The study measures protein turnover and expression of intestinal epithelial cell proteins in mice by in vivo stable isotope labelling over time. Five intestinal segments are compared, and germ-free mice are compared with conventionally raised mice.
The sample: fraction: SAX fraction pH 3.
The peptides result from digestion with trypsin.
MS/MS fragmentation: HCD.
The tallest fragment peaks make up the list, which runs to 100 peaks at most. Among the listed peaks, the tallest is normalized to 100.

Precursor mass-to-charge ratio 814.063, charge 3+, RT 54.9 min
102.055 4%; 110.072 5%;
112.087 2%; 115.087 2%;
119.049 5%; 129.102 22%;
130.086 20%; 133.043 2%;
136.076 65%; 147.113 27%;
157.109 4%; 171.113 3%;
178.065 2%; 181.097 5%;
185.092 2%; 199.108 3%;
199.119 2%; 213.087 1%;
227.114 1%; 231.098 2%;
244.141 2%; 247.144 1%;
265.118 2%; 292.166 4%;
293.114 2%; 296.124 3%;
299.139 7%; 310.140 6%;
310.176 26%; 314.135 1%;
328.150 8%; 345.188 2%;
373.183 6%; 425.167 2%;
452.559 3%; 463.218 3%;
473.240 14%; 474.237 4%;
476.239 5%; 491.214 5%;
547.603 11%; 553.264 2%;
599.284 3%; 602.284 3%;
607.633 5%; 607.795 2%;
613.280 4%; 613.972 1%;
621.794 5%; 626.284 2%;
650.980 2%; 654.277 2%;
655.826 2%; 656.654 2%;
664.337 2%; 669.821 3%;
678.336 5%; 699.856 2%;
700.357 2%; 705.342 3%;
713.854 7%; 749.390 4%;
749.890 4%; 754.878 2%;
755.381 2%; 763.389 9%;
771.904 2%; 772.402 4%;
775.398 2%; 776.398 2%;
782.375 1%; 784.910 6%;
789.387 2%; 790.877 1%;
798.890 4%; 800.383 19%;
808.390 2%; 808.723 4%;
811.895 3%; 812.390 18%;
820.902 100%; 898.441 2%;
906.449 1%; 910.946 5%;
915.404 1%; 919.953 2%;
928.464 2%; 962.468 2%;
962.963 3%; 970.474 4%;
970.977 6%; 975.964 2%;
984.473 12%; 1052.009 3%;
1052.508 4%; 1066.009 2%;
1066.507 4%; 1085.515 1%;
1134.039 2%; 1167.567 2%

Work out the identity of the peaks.
- 102.055: Imm-E
- 110.072: Imm-H
- 112.087: Imm-R-NH3
- 129.102: y1-H2O
- 130.086: y1-NH3
- 133.043: Imm-C(cam)
- 136.076: Imm-Y
- 147.113: y1
- 171.113: int(AV)
- 181.097: int(TP-H2O)
- 185.092: int(DP-CO)
- 199.108: int(TP)
- 213.087: int(DP)
- 227.114: b2-NH3
- 231.098: int(ET)
- 244.141: b2
- 265.118: int(EY-CO)
- 292.166: y2-H2O
- 293.114: int(EY)
- 296.124: int(DPT-H2O)
- 310.140: int(ETP-H2O)
- 310.176: y2
- 314.135: int(DPT)
- 328.150: int(ETP)
- 345.188: a3
- 373.183: b3
- 473.240: y3
- 491.214: int(PTEY)
- 553.264: b9++
- 602.284: y4
- 613.280: b10-NH3++
- 621.794: b10++
- 654.277: int(PTEYY)
- 669.821: b11-NH3++
- 678.336: b11++
- 705.342: b12-NH3++
- 713.854: b12++
- 754.878: b13-NH3++
- 755.381: b13-NH3++ iso1
- 763.389: b13++
- 782.375: y6-H2O
- 789.387: b7
- 800.383: y6
- 808.390: p-NH3+++
- 808.723: p-NH3+++ iso1
- 811.895: b14-H2O++
- 812.390: b14-NH3++
- 820.902: b14++
- 910.946: b16-H2O++
- 915.404: y7
- 919.953: b16++
- 928.464: b8-NH3
- 975.964: b17-NH3++
- 984.473: b17++
- 1066.009: b18++
- 1066.507: b18++ iso1
- 1085.515: y9

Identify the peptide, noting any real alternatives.
RSETPFARC[Carbamidomethyl]HLAVDPTEYYK
ID confidence: 99%

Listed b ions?
b2, b3, b7, b9, b10, b11, b12, b13, b14, b16, b17 and b18.

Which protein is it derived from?
Mucin-2 (Muc2, Q80Z19), residues 591 to 610.

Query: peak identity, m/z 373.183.
m/z 373.183 is b3: the first 3 residues (RSE), charge 1+.